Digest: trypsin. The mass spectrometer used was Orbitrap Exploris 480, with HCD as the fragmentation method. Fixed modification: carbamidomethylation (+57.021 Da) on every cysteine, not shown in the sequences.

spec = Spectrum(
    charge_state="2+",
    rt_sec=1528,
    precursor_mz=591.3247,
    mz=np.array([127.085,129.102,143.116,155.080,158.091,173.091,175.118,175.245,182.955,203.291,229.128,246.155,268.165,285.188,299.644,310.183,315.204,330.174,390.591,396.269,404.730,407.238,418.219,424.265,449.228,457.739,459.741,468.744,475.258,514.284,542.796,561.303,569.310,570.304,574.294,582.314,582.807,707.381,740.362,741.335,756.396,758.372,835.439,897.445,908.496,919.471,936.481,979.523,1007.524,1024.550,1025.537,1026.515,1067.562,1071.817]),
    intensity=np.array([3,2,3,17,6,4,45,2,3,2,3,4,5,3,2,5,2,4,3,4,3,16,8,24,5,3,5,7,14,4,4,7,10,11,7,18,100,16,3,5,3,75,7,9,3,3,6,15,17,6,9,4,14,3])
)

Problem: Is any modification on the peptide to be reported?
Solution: The answer is no.

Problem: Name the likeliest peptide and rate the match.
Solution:
  PGIRPGEQTAR (prob. 99%)

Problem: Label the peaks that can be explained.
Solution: 127.085: a(2), 155.080: b(2), 158.091: y(1)-NH3, 173.091: internal-TA, 175.118: y(1), 229.128: y(2)-NH3, 246.155: y(2), 268.165: b(3), 330.174: y(3)-NH3, 396.269: a(4), 407.238: b(4)-NH3, 418.219: b(8)²⁺, 424.265: b(4), 449.228: y(8)-NH3²⁺, 457.739: y(8)²⁺, 459.741: b(9)-H2O²⁺, 468.744: b(9)²⁺, 475.258: y(4), 514.284: y(9)²⁺, 542.796: y(10)²⁺, 561.303: b(6)-NH3, 582.314: prec-H2O²⁺, 582.807: prec-NH3²⁺, 707.381: b(7), 740.362: y(7)-H2O, 741.335: y(7)-NH3, 758.372: y(7), 835.439: b(8), 897.445: y(8)-NH3, 919.471: b(9)-NH3, 936.481: b(9), 979.523: a(10), 1007.524: b(10), 1067.562: y(10)-NH3

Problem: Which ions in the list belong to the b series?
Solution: b2, b3, b4, b7, b8, b9 and b10.